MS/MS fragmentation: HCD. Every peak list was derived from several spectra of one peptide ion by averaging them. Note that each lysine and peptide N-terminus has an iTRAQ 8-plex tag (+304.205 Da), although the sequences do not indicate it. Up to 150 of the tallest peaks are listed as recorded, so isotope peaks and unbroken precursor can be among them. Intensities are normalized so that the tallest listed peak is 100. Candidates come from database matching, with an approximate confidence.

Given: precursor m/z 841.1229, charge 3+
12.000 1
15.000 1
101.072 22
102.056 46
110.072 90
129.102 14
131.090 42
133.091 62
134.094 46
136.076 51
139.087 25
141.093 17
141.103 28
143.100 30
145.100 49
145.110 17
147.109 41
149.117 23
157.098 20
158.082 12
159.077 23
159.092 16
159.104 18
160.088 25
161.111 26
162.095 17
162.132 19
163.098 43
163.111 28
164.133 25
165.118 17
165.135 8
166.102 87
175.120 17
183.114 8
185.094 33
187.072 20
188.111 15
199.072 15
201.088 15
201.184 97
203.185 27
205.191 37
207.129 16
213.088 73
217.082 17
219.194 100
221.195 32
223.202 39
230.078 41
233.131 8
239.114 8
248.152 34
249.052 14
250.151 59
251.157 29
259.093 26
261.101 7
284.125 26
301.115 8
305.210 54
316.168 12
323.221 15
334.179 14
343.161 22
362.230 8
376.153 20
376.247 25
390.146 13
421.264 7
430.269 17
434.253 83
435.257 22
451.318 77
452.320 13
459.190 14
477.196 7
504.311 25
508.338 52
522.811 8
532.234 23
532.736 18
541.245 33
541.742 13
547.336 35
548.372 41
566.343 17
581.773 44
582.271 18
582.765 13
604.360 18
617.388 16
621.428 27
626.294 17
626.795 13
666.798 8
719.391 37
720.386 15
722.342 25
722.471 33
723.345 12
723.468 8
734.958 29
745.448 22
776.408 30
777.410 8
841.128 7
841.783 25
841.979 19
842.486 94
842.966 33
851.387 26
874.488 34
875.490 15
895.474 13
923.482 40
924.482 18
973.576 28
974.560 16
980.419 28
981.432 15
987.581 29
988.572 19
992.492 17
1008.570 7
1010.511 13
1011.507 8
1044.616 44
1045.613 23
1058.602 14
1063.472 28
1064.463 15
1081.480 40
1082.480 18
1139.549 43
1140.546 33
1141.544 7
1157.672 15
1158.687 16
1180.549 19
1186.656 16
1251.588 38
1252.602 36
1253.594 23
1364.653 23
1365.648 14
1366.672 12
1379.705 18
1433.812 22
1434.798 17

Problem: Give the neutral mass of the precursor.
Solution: 2520.347 Da. Working: subtract the proton mass 1.00728 from the m/z, then multiply by 3.

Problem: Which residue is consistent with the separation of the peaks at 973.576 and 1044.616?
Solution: The separation is 71.040, consistent with alanine (A) at residue mass 71.037.

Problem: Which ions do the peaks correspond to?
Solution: 102.056: imm E, 110.072: imm H, 305.210: cleaved tag, 362.230: b1, 421.264: y5-H2O++, 430.269: y5++, 451.318: y1, 452.320: y1 M+1, 508.338: y2, 522.811: y8++, 621.428: y3, 722.342: b4, 722.471: y4, 723.345: b4 M+1, 723.468: y4 M+1, 841.128: precursor+++, 851.387: b5, 973.576: y7, 980.419: b6, 981.432: b6 M+1, 1044.616: y8, 1045.613: y8 M+1, 1063.472: b7-H2O, 1064.463: b7-H2O M+1, 1081.480: b7, 1082.480: b7 M+1, 1180.549: b8, 1251.588: b9, 1252.602: b9 M+1, 1253.594: b9 M+2, 1364.653: b10, 1365.648: b10 M+1, 1366.672: b10 M+2

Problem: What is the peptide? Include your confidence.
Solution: GMNDEETVALIAGGHTLGK - 99%

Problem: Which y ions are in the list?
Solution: y1, y2, y3, y4, y5, y7 and y8.

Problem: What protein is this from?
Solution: Catalase-peroxidase (katG, P13029), residues 253 to 271.

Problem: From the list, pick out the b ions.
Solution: b1, b4, b5, b6, b7, b8, b9 and b10.

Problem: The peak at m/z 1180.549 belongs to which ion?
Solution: What appears at m/z 1180.549 is b8, namely the first 8 residues (GMNDEETV), charge 1+.